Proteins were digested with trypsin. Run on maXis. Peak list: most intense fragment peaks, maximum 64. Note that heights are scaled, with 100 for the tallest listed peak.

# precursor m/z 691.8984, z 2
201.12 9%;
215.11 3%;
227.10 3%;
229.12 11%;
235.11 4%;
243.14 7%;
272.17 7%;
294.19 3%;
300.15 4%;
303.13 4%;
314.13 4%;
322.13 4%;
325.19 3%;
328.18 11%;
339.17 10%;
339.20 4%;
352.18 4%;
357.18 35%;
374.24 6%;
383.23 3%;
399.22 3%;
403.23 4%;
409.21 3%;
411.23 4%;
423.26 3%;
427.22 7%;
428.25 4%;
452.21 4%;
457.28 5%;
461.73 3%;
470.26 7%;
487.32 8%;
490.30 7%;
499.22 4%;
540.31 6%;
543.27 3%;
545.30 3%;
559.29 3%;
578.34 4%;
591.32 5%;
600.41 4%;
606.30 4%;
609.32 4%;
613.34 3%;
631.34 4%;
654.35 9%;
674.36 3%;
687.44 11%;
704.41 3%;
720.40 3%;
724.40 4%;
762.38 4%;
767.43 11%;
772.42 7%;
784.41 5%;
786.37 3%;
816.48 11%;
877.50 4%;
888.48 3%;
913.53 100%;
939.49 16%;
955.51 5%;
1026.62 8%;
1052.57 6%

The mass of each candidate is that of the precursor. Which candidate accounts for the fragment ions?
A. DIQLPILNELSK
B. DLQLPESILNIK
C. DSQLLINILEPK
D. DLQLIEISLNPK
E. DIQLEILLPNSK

B fits best.

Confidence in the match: 0.99
Peak identities:
- a2+, 201.12
- b2+, 229.12
- int PES, 314.13
- b3-H2O+, 339.17
- int QLP, 339.20
- b3+, 357.18
- y3+, 374.24
- int LPES, 427.22
- int SILN, 428.25
- b4+, 470.26
- y4+, 487.32
- y5+, 600.41
- int PESILN, 654.35
- y6+, 687.44
- y7+, 816.48
- y8+, 913.53
- y9+, 1026.62